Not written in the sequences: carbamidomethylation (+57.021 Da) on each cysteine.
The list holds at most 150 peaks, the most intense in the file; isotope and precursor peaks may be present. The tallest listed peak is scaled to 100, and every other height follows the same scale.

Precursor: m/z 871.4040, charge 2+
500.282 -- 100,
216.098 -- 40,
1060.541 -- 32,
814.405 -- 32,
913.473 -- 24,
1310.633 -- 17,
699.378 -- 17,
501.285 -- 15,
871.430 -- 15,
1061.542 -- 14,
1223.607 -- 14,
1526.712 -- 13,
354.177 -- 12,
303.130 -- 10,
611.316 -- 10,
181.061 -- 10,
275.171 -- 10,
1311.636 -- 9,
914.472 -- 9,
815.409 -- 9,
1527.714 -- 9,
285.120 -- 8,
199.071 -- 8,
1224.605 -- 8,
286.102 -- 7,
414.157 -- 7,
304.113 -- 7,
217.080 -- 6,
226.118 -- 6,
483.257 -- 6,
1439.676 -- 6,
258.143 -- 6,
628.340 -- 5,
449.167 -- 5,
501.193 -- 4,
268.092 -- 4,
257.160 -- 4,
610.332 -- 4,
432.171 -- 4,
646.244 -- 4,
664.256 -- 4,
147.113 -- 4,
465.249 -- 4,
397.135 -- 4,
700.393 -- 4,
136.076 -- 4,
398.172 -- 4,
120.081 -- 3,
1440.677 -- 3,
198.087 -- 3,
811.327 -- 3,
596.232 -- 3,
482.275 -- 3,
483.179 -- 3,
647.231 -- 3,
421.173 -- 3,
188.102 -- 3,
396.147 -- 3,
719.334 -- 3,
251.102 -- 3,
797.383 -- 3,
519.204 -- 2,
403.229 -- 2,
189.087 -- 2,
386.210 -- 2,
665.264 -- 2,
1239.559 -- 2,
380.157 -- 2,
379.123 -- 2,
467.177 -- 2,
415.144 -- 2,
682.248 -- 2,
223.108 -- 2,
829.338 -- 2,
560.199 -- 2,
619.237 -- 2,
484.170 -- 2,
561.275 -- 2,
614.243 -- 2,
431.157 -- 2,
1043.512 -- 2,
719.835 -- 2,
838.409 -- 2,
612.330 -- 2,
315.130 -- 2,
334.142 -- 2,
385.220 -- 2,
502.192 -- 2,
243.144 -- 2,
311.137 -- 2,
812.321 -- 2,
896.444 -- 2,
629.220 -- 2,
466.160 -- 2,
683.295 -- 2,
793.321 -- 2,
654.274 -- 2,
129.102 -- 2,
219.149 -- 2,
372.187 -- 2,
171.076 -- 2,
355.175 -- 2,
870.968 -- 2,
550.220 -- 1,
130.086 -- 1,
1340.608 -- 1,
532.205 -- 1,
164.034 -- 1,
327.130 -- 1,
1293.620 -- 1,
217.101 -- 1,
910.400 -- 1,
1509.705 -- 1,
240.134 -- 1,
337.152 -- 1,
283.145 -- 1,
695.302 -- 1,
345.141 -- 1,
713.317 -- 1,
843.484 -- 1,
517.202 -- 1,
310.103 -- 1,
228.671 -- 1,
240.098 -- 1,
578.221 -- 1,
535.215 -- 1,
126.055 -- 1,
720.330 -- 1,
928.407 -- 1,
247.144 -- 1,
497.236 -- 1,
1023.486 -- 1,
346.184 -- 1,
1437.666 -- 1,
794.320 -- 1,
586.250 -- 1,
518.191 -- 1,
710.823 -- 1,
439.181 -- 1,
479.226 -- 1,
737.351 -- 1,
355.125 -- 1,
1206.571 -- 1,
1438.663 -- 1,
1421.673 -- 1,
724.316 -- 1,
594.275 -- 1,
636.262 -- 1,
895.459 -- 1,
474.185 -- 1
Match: SQSESYFVDAQPQQK
Estimated probability: 99%
Formula: C75H112N20O28
Theoretical neutral mass: 1740.7955 Da
Precursor mass error: -1.2 ppm
Explained intensity: 79%
Bond coverage: 13 of 14
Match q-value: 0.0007
Precursor neutral mass: 1740.793 Da
Residues the ladder does not order: S1-Q2
Labelled peaks: F immonium at 120.081, y1-H2O+ at 129.102, y1-NH3+ at 130.086, Y immonium at 136.076, y1+ at 147.113, a2+ at 188.102, int. SE-CO at 189.087, b2-H2O+ at 198.087, b2-NH3+ at 199.071, b2+ at 216.098, int. SE at 217.080, b2+ M+1 at 217.101, int. FV-CO at 219.149, int. SY-CO at 223.108, int. QP at 226.118, int. FV at 247.144, int. SY at 251.102, y2-H2O+ at 257.160, y2-NH3+ at 258.143, y2+ at 275.171, int. YF-CO at 283.145, b3-H2O+ at 285.120, b3-NH3+ at 286.102, b3+ at 303.130, int. SES at 304.113, int. YF at 311.137, int. DAQ at 315.130, int. QSE-H2O at 327.130, int. QSE at 345.141, int. QPQ at 354.177, int. SYF-H2O at 380.157, y3-H2O+ at 385.220, int. SYF at 398.172, y3+ at 403.229, b4-H2O+ at 414.157, b4-NH3+ at 415.144, b4+ at 432.171, int. SESY at 467.177, y4-H2O+ at 482.275, y4-NH3+ at 483.257, int. SYFV at 497.236, y4+ at 500.282, b5-H2O+ at 501.193, y4+ M+1 at 501.285, b5-H2O+ M+1 at 502.192, b5+ at 519.204, y5-NH3+ at 611.316, y5+ at 628.340, b6-H2O+ at 664.256, b6-H2O+ M+1 at 665.264, y6+ at 699.378, y7-NH3+ at 797.383, b7-H2O+ at 811.327, y7+ at 814.405, y7+ M+1 at 815.409, b7+ at 829.338, y8-H2O+ at 895.459, y8-NH3+ at 896.444, b8-H2O+ at 910.400, y8+ at 913.473, y8+ M+1 at 914.472, b8+ at 928.407, y9-NH3+ at 1043.512, y9+ at 1060.541, y9+ M+1 at 1061.542, y10-NH3+ at 1206.571, y10+ at 1223.607, y10+ M+1 at 1224.605, y11-NH3+ at 1293.620, y11+ at 1310.633, y11+ M+1 at 1311.636, y12-H2O+ at 1421.673, y12+ at 1439.676, y12+ M+1 at 1440.677, y13+ at 1526.712, y13+ M+1 at 1527.714

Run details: Cleaved with trypsin. Mass spectrometer: Q Exactive HF. Fragmentation method: HCD.